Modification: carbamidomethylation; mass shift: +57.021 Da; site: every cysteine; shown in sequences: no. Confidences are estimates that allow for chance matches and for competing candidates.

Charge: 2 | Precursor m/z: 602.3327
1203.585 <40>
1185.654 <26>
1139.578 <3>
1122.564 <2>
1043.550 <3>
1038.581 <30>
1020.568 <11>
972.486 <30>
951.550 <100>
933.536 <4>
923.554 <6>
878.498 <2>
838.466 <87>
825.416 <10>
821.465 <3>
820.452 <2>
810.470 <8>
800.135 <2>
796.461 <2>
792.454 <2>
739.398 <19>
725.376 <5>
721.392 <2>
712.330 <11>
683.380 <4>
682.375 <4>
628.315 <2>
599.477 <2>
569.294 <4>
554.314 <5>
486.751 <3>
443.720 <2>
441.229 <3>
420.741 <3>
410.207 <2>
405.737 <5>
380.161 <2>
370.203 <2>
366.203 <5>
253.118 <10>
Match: IPK(hib)EQGVLSF (90%)
Error: -3.2 ppm
Matched intensity: 64%
Cleavages seen: 6 of 9
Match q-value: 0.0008
Species: Mus musculus
Precursor neutral mass: 1202.651 Da
Specificity: one end was not made by the enzyme
Peaks accounted for: 253.118 [y2] | 366.203 [y3] | 370.203 [b6++] | 554.314 [b4] | 569.294 [int. PK(hib)EQ] | 682.375 [b5] | 721.392 [b6-H2O] | 739.398 [b6] | 810.470 [a7] | 820.452 [b7-H2O] | 838.466 [b7] | 923.554 [a8] | 933.536 [b8-H2O] | 951.550 [b8] | 1020.568 [b9-H2O] | 1038.581 [b9]

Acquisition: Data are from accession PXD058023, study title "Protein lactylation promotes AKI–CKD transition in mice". Species: Mus musculus. Conditions of this sample: material: kidney. Enzyme used for proteolysis: trypsin. Instrument of acquisition: timsTOF Pro. Fragment peaks have been charge-reduced to 1+ wherever their charge could be determined.